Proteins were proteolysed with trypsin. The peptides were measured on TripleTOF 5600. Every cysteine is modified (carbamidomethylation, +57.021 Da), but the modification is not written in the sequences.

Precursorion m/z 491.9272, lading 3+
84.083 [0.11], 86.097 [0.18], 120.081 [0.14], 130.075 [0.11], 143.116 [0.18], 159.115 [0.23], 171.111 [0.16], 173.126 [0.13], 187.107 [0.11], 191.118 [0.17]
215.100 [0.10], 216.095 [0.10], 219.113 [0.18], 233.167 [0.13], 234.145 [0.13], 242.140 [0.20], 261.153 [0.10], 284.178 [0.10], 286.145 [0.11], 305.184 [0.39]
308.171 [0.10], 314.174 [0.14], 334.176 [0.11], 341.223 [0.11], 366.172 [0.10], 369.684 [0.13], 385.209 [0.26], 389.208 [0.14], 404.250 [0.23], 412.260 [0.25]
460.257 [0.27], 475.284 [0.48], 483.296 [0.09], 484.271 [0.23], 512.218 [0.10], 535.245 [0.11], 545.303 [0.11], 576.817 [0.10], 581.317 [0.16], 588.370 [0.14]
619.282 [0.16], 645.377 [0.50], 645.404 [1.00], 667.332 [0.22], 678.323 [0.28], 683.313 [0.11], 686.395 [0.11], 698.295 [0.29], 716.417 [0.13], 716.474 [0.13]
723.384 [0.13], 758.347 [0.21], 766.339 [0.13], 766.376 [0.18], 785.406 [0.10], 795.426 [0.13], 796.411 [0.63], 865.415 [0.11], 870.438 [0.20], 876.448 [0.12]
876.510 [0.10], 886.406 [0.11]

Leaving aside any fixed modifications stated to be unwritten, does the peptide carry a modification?
Modifications to report: none.

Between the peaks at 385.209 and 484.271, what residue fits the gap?
The gap amounts to 99.062; the matching residue is valine (V) at residue mass 99.068.

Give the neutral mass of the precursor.
Take the m/z, subtract 1.00728, multiply what remains by 3, and you get 1472.760 Da.

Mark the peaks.
234.145  y2
305.184  y3
404.250  y4
475.284  y5
588.370  y6
645.404  y7
716.417  y8
876.448  y9
215.100  b2
314.174  b3
385.209  b4
484.271  b5
758.347  b7
886.406  b9
187.107  a2
86.097  imm L/I

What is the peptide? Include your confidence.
{"VDVAVNCAGIAVASK": "confident"}

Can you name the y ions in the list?
y2, y3, y4, y5, y6, y7, y8 and y9.

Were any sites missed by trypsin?
Count: 0.

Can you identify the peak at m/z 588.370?
For m/z 588.370, the assignment is y6: the last 6 residues (IAVASK), charge 1+.